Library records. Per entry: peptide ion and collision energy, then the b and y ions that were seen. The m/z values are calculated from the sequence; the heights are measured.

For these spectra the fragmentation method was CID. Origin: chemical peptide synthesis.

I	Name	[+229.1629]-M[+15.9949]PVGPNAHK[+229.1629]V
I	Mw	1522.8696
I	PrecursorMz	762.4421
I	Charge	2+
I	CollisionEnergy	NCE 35
[377.21,3401] = b(1)+
[447.77,100] = y(6)++
[475.34,1400] = y(2)+
[476.28,900] = y(7)++
[525.27,100] = b(8)++
[525.82,100] = y(8)++
[573.33,2200] = b(3)+
[574.34,6802] = y(9)++
[612.40,1700] = y(3)+
[630.35,1300] = b(4)+
[683.44,3501] = y(4)+
[703.90,6401] = b(9)++
[727.40,1801] = b(5)+
[841.44,600] = b(6)+
[894.54,1899] = y(6)+
[912.48,800] = b(7)+
[951.56,2300] = y(7)+
[1049.54,800] = b(8)+
[1050.63,800] = y(8)+
[1147.68,10000] = y(9)+

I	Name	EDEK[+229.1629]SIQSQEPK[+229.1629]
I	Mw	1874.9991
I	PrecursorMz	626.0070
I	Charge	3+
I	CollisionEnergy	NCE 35
[237.17,300] = y(2)++
[301.69,100] = y(3)++
[365.72,300] = y(4)++
[376.28,500] = y(1)+
[409.23,400] = y(5)++
[466.25,700] = b(6)++
[473.33,10000] = y(2)+
[529.81,200] = y(7)++
[530.28,1300] = b(7)++
[573.32,2100] = y(8)++
[602.37,2500] = y(3)+
[637.82,600] = b(9)++
[702.35,6099] = b(10)++
[730.43,500] = y(4)+
[731.38,500] = b(4)+
[750.87,200] = b(11)++
[751.95,300] = y(9)++
[816.47,200] = y(10)++
[817.46,1200] = y(5)+
[818.41,1000] = b(5)+
[931.49,1000] = b(6)+
[945.52,1000] = y(6)+
[1059.55,400] = b(7)+
[1146.58,200] = b(8)+

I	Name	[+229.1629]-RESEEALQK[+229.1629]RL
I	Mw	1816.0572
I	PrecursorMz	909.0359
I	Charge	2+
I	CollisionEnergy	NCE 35
[386.27,1923] = b(1)+
[515.31,1154] = b(2)+
[602.35,769] = b(3)+
[645.46,769] = y(3)+
[731.39,4614] = b(4)+
[765.44,2693] = b(9)++
[773.52,1538] = y(4)+
[843.49,10000] = b(10)++
[860.43,5000] = b(5)+
[886.60,1923] = y(5)+
[931.47,385] = b(6)+
[957.64,6538] = y(6)+
[1044.55,769] = b(7)+
[1086.68,4614] = y(7)+
[1172.61,769] = b(8)+
[1215.73,385] = y(8)+
[1302.76,2693] = y(9)+
[1431.80,1923] = y(10)+
[1529.87,769] = b(9)+

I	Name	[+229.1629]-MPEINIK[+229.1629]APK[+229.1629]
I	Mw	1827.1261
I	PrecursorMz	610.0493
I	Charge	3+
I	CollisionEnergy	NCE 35
[188.64,100] = y(1)++
[361.21,2000] = b(1)+
[376.28,600] = y(1)+
[451.32,800] = y(4)++
[473.33,2100] = y(2)+
[507.86,800] = y(5)++
[544.37,1000] = y(3)+
[564.88,500] = y(6)++
[587.31,700] = b(3)+
[621.42,1100] = y(7)++
[642.89,1300] = b(7)++
[678.41,1300] = b(8)++
[685.94,200] = y(8)++
[700.39,200] = b(4)+
[726.94,200] = b(9)++
[734.47,10000] = y(9)++
[814.43,400] = b(5)+
[901.62,300] = y(4)+
[927.52,200] = b(6)+
[1128.75,100] = y(6)+

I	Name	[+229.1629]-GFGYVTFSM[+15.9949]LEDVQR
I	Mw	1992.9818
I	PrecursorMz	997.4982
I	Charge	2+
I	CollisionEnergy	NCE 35
[287.19,300] = b(1)+
[303.18,200] = y(2)+
[402.25,10000] = y(3)+
[434.26,1899] = b(2)+
[491.28,2400] = b(3)+
[517.27,4700] = y(4)+
[646.32,700] = y(5)+
[654.34,8198] = b(4)+
[670.83,200] = y(11)++
[752.36,600] = y(12)++
[753.41,7798] = b(5)+
[759.40,1600] = y(6)+
[780.87,200] = y(13)++
[854.46,5601] = b(6)+
[906.43,800] = y(7)+
[1001.53,1300] = b(7)+
[1088.56,2600] = b(8)+
[1140.54,1801] = y(9)+
[1235.60,1000] = b(9)+
[1241.58,4199] = y(10)+
[1340.65,2100] = y(11)+
[1348.68,1000] = b(10)+
[1477.72,2200] = b(11)+
[1503.71,1000] = y(12)+
[1560.74,1600] = y(13)+
[1592.75,6099] = b(12)+
[1691.82,600] = b(13)+
[1707.80,300] = y(14)+
[1819.88,1500] = b(14)+

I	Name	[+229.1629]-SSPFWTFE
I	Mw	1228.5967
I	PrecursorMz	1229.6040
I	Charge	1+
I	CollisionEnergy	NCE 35
[404.23,1100] = b(2)+
[501.29,100] = b(3)+
[582.26,200] = y(4)+
[648.36,3301] = b(4)+
[826.38,1200] = y(6)+
[834.43,5601] = b(5)+
[913.41,600] = y(7)+
[935.48,10000] = b(6)+
[1082.55,4900] = b(7)+

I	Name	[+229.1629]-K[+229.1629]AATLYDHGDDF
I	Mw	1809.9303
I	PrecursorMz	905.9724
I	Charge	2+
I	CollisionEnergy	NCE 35
[553.85,300] = b(6)++
[587.43,600] = b(1)+
[590.22,2800] = y(5)+
[611.37,6499] = b(7)++
[612.76,200] = y(11)++
[658.47,500] = b(2)+
[679.90,1801] = b(8)++
[705.25,700] = y(6)+
[708.41,1400] = b(9)++
[729.50,600] = b(3)+
[765.92,6602] = b(10)++
[823.43,10000] = b(11)++
[830.55,900] = b(4)+
[868.31,700] = y(7)+
[943.63,1100] = b(5)+
[981.39,200] = y(8)+
[1082.44,300] = y(9)+
[1106.70,1400] = b(6)+
[1221.72,5601] = b(7)+
[1224.52,300] = y(11)+

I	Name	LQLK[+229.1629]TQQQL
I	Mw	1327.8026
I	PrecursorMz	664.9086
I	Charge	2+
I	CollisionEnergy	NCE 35
[242.15,1500] = b(2)+
[260.16,700] = y(2)+
[355.23,400] = b(3)+
[388.22,800] = y(3)+
[471.30,800] = b(6)++
[487.80,200] = y(6)++
[516.28,700] = y(4)+
[535.33,2600] = b(7)++
[544.34,2300] = y(7)++
[599.36,10000] = b(8)++
[608.37,2600] = y(8)++
[617.33,3701] = y(5)+
[712.49,4299] = b(4)+
[813.54,1500] = b(5)+
[941.60,4099] = b(6)+
[974.58,1801] = y(6)+
[1069.66,3701] = b(7)+
[1087.67,1899] = y(7)+

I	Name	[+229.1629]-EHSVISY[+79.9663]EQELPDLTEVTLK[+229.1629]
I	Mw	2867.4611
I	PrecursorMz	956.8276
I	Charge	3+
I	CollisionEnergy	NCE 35
[345.24,100] = y(4)++
[359.21,200] = b(1)+
[376.28,2100] = y(1)+
[489.36,1200] = y(2)+
[496.27,200] = b(2)+
[563.26,100] = b(7)++
[574.34,300] = y(8)++
[590.41,3000] = y(3)+
[622.87,1801] = y(9)++
[627.78,600] = b(8)++
[679.41,1000] = y(10)++
[682.37,400] = b(4)+
[689.48,2400] = y(4)+
[691.81,1600] = b(9)++
[743.93,300] = y(11)++
[756.33,10000] = b(10)++
[795.46,900] = b(5)+
[812.88,8501] = b(11)++
[818.52,1700] = y(5)+
[861.40,500] = b(12)++
[872.48,900] = y(13)++
[882.49,900] = b(6)+
[918.92,1100] = b(13)++
[919.57,3601] = y(6)+
[975.46,1200] = b(14)++
[994.00,200] = y(14)++
[1025.98,400] = b(15)++
[1032.65,500] = y(7)+
[1037.51,200] = y(15)++
[1090.50,2300] = b(16)++
[1094.06,500] = y(16)++
[1125.52,600] = b(7)+
[1140.04,3999] = b(17)++
[1147.68,600] = y(8)+
[1190.56,1100] = b(18)++
[1244.73,6401] = y(9)+
[1247.10,1200] = b(19)++
[1254.56,600] = b(8)+
[1255.64,500] = y(19)++
[1357.81,700] = y(10)+
[1382.62,300] = b(9)+
[1486.86,200] = y(11)+
[1511.66,600] = b(10)+
[1624.75,2100] = b(11)+

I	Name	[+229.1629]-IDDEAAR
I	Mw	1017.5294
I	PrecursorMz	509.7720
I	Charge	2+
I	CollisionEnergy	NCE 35
[175.12,1801] = y(1)+
[246.16,200] = y(2)+
[317.19,2600] = y(3)+
[338.65,500] = y(6)++
[343.25,700] = b(1)+
[446.24,9800] = y(4)+
[458.28,4299] = b(2)+
[561.26,3899] = y(5)+
[573.31,10000] = b(3)+
[676.29,1300] = y(6)+
[702.35,3799] = b(4)+
[773.39,2900] = b(5)+
[844.42,3201] = b(6)+

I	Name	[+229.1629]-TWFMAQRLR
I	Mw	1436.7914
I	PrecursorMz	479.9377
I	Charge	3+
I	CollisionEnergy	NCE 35
[175.12,2903] = y(1)+
[222.66,161] = y(3)++
[286.68,806] = y(4)++
[288.20,2097] = y(2)+
[322.20,1129] = y(5)++
[331.22,806] = b(1)+
[387.72,1613] = y(6)++
[444.30,1774] = y(3)+
[461.26,3064] = y(7)++
[517.30,3225] = b(2)+
[554.30,3225] = y(8)++
[572.36,1774] = y(4)+
[575.81,7905] = b(7)++
[632.35,5967] = b(8)++
[643.40,2742] = y(5)+
[664.37,10000] = b(3)+
[774.44,323] = y(6)+
[795.41,3064] = b(4)+
[866.44,968] = b(5)+
[994.50,323] = b(6)+

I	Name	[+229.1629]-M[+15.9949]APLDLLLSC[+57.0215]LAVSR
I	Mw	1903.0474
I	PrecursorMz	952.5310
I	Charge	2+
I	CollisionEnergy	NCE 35
[773.41,6665] = b(5)+
[792.40,1666] = y(7)+
[886.49,1666] = b(6)+
[905.49,1666] = y(8)+
[1131.66,10000] = y(10)+
[1456.82,3333] = y(13)+